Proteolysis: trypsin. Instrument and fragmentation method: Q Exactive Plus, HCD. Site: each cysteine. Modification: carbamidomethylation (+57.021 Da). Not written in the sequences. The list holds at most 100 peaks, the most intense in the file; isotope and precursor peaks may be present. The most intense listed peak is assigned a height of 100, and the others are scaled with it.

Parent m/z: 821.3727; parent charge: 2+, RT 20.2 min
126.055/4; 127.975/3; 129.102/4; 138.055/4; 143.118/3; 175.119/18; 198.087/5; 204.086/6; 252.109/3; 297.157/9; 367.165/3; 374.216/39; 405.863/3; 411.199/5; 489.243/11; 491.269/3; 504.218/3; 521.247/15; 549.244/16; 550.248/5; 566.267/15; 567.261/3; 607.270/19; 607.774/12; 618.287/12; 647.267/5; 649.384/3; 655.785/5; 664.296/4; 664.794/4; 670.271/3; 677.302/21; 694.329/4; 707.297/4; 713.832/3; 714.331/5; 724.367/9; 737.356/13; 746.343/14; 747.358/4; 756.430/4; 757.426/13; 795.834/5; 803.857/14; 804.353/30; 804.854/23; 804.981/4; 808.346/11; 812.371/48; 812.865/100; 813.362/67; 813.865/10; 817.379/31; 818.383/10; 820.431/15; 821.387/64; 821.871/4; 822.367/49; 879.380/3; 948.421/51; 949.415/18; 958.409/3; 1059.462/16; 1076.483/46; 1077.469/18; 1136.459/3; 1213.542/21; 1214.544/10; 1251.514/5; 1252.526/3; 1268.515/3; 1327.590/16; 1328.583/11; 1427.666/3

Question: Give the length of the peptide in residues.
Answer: 14 residues long.

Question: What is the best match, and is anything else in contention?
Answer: QSVNHQMAQEDAQR
Match confidence: 99%

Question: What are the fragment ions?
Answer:
y1 175.119
b2-H2O 198.087
internal NH 252.109
b3-H2O 297.157
y3 374.216
b4-H2O 411.199
y4 489.243
b9-NH3++ 504.218
b5-NH3 549.244
b5-NH3 isotope 550.248
b5 566.267
y10++ 607.270
y10++ isotope 607.774
y5 618.287
y11-NH3++ 655.785
y11++ 664.296
y11++ isotope 664.794
b6-NH3 677.302
b6 694.329
y12++ 713.832
y12++ isotope 714.331
y6 746.343
b7-NH3 808.346
precursor-H2O++ 812.371
precursor-NH3++ 812.865
precursor-NH3++ isotope 813.362
precursor-NH3++ 2nd isotope 813.865
y7 817.379
y7 isotope 818.383
b8-NH3 879.380
y8 948.421
y9-NH3 1059.462
y9 1076.483
y10 1213.542
y10 isotope 1214.544
b11-NH3 1251.514
b11-NH3 isotope 1252.526
y11 1327.590
y11 isotope 1328.583

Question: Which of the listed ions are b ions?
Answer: b5 and b6.